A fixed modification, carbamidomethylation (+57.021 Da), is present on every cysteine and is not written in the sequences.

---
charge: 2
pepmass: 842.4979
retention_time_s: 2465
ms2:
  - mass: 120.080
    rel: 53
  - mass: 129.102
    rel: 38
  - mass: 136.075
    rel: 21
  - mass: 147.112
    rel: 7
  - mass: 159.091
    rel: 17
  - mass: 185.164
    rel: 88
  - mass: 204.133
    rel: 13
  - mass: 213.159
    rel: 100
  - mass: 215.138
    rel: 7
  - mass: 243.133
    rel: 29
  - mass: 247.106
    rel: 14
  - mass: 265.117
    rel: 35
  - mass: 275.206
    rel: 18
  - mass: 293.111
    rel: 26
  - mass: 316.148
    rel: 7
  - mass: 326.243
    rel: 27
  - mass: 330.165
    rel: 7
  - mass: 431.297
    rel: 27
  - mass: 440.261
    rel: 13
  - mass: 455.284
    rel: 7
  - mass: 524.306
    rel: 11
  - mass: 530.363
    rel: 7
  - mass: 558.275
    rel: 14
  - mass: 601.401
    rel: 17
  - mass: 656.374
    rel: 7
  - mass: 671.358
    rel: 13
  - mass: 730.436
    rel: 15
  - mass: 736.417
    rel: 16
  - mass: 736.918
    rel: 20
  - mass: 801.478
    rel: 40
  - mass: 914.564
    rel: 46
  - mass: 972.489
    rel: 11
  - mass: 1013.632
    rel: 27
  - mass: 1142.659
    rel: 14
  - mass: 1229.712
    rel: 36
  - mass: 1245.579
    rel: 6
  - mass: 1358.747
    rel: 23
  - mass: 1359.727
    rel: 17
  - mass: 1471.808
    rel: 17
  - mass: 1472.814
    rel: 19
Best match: VILESEVIAEAVGVKK
Estimated probability: 99%
Molecular formula: C76H134N18O24 | Error: -0.4 ppm | Protein: NF-kappa-B-repressing factor (NKRF, O15226) | Species: Homo sapiens | Stretches of unproven order: V1-I2, S5-E6, G13-V14
Fragment ions: 129.102 y1-H2O | 147.112 y1 | 185.164 a2 | 213.159 b2 | 215.138 internal-LE-CO | 243.133 internal-LE | 275.206 y2 | 316.148 internal-SEV | 326.243 b3 | 330.165 internal-LES | 431.297 y4 | 455.284 b4 | 524.306 b5-H2O | 530.363 y5 | 601.401 y6 | 671.358 b6 | 730.436 y7 | 736.417 y14²⁺ | 736.918 y14²⁺+i | 801.478 y8 | 914.564 y9 | 1013.632 y10 | 1229.712 y12 | 1358.747 y13

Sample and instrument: Sample source (organism): Homo sapiens. Fragmentation mode: HCD.